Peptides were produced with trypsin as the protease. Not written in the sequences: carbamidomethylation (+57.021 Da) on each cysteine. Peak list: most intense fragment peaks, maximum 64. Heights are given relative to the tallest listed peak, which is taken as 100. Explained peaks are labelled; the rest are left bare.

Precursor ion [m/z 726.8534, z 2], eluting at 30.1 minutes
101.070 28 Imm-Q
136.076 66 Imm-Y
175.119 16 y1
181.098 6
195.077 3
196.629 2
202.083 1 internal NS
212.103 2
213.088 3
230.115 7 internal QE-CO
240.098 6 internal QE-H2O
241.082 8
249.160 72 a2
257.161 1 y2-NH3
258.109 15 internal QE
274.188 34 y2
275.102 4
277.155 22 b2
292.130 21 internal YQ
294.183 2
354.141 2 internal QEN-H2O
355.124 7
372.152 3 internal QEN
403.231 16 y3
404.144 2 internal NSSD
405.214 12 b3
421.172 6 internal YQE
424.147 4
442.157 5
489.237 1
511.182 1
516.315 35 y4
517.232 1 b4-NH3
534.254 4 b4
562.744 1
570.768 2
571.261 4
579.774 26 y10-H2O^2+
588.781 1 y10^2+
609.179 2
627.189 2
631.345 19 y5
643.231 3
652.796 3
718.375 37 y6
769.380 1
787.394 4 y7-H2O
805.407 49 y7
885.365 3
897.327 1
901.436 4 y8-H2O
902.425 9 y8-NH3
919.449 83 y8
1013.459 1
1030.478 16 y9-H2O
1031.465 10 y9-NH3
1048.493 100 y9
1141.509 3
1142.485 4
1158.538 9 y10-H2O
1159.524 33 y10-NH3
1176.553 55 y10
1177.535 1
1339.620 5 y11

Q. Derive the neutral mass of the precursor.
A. Result 1451.692 Da; calc: (m/z − 1.00728) × 2.

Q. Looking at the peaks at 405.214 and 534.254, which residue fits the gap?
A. The separation is 129.040, consistent with glutamate (E) at residue mass 129.043.

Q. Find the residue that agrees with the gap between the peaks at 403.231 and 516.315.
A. Difference 113.084, in line with leucine or isoleucine (L/I) (residue mass 113.084).

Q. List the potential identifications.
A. LYQENSSDLEVR (firm, 99%)

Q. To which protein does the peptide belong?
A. Tetratricopeptide repeat protein 1 (SMACR_08103, A0A8S8ZQF8), residues 671 to 682.